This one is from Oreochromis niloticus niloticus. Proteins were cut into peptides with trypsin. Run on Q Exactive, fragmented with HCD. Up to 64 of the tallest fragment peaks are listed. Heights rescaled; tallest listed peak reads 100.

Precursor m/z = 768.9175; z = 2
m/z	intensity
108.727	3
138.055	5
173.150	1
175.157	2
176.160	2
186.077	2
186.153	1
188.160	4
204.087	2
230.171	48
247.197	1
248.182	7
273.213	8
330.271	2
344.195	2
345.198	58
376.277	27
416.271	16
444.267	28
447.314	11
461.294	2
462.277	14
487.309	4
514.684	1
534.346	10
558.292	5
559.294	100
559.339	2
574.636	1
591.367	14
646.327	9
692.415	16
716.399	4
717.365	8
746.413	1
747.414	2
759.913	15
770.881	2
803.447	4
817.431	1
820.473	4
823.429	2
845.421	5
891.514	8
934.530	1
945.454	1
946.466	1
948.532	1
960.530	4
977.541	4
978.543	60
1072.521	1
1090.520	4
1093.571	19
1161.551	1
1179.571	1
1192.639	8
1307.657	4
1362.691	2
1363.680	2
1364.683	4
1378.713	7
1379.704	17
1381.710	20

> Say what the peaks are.
y1 +K[+229.1629] at 376.277, y2 +A at 447.314, y3 +S at 534.346, y4 +G at 591.367, y5 +T at 692.415, y6 +Q at 820.473, y7 +A at 891.514, y8 +S at 978.543, y9 +N[+0.9840] at 1093.571, y10 +V at 1192.639, b1 +[+229.1629]-D at 345.198, b2 +V at 444.267, b3 +N[+0.9840] at 559.294, b4 +S at 646.327, b5 +A at 717.365, b6 +Q at 845.421, b7 +T at 946.466, b9 +GS at 1090.520, b10 +A at 1161.551, y6-17 at 803.447, y8-18 at 960.530, b9-18 at 1072.521, a2 at 416.271, a6 at 817.431, parent-18^2 at 759.913, whole tag at 230.171

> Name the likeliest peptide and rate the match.
[+229.1629]-DVN[+0.9840]SAQTGSAK[+229.1629]
How sure: firm

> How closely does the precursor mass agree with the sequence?
The calculated m/z comes out at 768.9171, for an error of +0.5 ppm.

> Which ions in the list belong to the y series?
y1, y2, y3, y4, y5, y6, y7, y8, y9 and y10.

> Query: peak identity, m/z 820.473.
The ion y6 gives the peak at m/z 820.473; it corresponds to the last 6 residues (QTGSAK), charge 1+.